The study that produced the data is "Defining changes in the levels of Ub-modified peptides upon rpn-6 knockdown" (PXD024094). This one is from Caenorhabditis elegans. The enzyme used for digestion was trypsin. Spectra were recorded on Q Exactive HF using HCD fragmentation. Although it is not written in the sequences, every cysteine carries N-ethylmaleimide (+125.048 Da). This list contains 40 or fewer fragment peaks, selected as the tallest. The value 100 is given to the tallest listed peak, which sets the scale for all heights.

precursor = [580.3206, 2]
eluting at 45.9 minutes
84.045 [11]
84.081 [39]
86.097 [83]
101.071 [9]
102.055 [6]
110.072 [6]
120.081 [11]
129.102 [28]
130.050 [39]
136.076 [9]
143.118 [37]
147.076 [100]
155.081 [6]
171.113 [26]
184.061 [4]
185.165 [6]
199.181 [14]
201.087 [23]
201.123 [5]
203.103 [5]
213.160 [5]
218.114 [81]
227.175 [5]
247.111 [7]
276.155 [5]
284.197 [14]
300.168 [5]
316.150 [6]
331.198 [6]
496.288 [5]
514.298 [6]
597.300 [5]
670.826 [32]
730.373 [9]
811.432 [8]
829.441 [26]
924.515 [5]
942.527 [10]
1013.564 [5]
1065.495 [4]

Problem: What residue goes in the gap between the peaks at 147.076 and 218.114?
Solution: Delta = 71.038; match: alanine (A) (residue mass 71.037).

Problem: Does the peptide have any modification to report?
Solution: Yes. On the peptide: a diglycine remnant of ubiquitin on K2.

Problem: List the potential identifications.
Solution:
  GK(gg)TISEVIAQ, probability 99%

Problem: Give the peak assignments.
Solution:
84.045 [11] Imm-E-H2O
84.081 [39] unassigned
86.097 [83] Imm-L/I
101.071 [9] Imm-Q
102.055 [6] Imm-E
110.072 [6] unassigned
120.081 [11] unassigned
129.102 [28] unassigned
130.050 [39] y1-NH3
136.076 [9] unassigned
143.118 [37] unassigned
147.076 [100] y1
155.081 [6] unassigned
171.113 [26] unassigned
184.061 [4] unassigned
185.165 [6] internal-VI-CO
199.181 [14] unassigned
201.087 [23] y2-NH3
201.123 [5] internal-IS
203.103 [5] unassigned
213.160 [5] internal-VI
218.114 [81] y2
227.175 [5] unassigned
247.111 [7] unassigned
276.155 [5] unassigned
284.197 [14] internal-VIA
300.168 [5] b2
316.150 [6] internal-SEV
331.198 [6] y3
496.288 [5] b4-H2O
514.298 [6] b4
597.300 [5] unassigned
670.826 [32] unassigned
730.373 [9] b6
811.432 [8] b7-H2O
829.441 [26] b7
924.515 [5] b8-H2O
942.527 [10] b8
1013.564 [5] b9
1065.495 [4] unassigned

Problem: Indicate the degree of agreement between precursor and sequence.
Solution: Theoretical m/z = 580.3195, thus error = +1.9 ppm.

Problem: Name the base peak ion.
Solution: The peak at m/z 147.076 is assigned to y1, which represents the last residue (Q), charge 1+.

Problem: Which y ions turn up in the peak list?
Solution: y1, y2 and y3.

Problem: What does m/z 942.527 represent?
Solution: m/z 942.527 is labelled b8, which refers to the first 8 residues (GKTISEVI), charge 1+.